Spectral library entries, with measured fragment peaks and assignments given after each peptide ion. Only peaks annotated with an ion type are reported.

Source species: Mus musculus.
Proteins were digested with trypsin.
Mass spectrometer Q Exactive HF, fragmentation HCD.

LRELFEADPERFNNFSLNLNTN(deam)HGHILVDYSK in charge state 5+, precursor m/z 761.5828
<pre>
    Masse 110.072, Int. 24 = imm(H)
    Masse 120.081, Int. 56 = imm(F)
    Masse 129.102, Int. 7 = y1-H2O
    Masse 136.076, Int. 12 = imm(Y)
    Masse 147.113, Int. 11 = y1
    Masse 234.145, Int. 7 = y2
    Masse 397.211, Int. 15 = y3
    Masse 487.747, Int. 8 = b8 2+
    Masse 512.234, Int. 9 = y4
    Masse 584.809, Int. 13 = y10 2+
    Masse 591.789, Int. 8 = b10-H2O 2+
    Masse 642.326, Int. 9 = y11 2+
    Masse 692.846, Int. 8 = y12 2+
    Masse 724.385, Int. 10 = y6
    Masse 740.876, Int. 11 = y13-H2O 2+
    Masse 741.360, Int. 9 = y13-NH3 2+
    Masse 743.378, Int. 8 = b12-H2O 2+
    Masse 749.867, Int. 29 = y13 2+
    Masse 752.392, Int. 95 = b12 2+
    Masse 752.892, Int. 100 = b12 2+ isotope
    Masse 758.362, Int. 8 = int PERFNN
    Masse 788.438, Int. 12 = b6
    Masse 806.411, Int. 13 = y14 2+
    Masse 809.411, Int. 18 = b13 2+
    Masse 854.925, Int. 11 = y15-NH3 2+
    Masse 863.438, Int. 21 = y15 2+
    Masse 866.429, Int. 46 = b14 2+
    Masse 939.964, Int. 18 = b15 2+
    Masse 963.489, Int. 9 = y17 2+
    Masse 974.487, Int. 54 = b8
    Masse 974.969, Int. 24 = b16-NH3 2+
    Masse 983.487, Int. 27 = b16 2+
    Masse 1031.553, Int. 13 = y9
    Masse 1040.018, Int. 8 = b17 2+
    Masse 1097.047, Int. 13 = b18 2+
    Masse 1168.607, Int. 8 = y10
    Masse 1384.705, Int. 10 = y12
</pre>
Confidence: probable
Other possibilities: LRELFEADPERFNNFSLNLN(deam)TNHGHILVDYSK, outside chance